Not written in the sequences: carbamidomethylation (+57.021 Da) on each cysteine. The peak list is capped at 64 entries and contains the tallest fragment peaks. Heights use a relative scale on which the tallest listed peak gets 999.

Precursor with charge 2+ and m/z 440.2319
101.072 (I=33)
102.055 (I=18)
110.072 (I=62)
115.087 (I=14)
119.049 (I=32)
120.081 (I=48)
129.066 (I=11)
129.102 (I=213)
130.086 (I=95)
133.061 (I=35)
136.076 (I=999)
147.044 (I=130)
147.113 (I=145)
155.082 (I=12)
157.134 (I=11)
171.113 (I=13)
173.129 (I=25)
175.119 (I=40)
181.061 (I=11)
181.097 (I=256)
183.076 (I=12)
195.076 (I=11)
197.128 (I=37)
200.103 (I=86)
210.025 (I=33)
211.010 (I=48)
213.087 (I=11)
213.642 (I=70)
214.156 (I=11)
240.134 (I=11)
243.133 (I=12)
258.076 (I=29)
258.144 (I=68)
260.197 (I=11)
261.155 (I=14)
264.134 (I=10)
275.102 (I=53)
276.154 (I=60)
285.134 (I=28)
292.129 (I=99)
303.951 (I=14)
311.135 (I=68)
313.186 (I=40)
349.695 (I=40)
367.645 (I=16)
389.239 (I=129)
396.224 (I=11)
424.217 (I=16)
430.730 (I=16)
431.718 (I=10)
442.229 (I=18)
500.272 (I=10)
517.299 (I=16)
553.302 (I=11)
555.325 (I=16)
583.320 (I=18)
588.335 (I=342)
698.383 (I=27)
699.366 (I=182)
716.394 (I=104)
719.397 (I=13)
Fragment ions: 147.113 y1; 276.154 y2; 389.239 y3; 517.299 y4; 588.335 y5; 716.394 y6; 292.129 b2; 129.102 y1-H2O; 130.086 y1-NH3; 258.144 y2-H2O; 500.272 y4-NH3; 698.383 y6-H2O; 699.366 y6-NH3; 349.695 y6-H2O^2+; 275.102 b2-NH3; 264.134 a2; 431.718 p-NH3^2+; 200.103 int(QA); 243.133 int(LE); 313.186 int(AQL); 442.229 int(AQLE); 101.072 imm(Q); 102.055 imm(E); 136.076 imm(Y)
Call: YQAQLEK
Posterior probability: 0.99
Next best: none in contention
Formula: C39H62N10O13; Backbone bonds with an ion: 6 of 6; Source protein: Centrosomal protein of 57 kDa (Cep57, Q8CEE0); Protein's organism: Mus musculus; Stretches of unproven order: none

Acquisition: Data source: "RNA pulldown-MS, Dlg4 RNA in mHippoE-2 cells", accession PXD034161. Sample species: Mus musculus. Sample conditions: strain: mHippoE-2; material: hippocampal cell line lysate; extract: RNA pulldown, streptavidin-agarose, biotin elution. Proteins were digested with trypsin. Spectra were acquired on Q Exactive HF.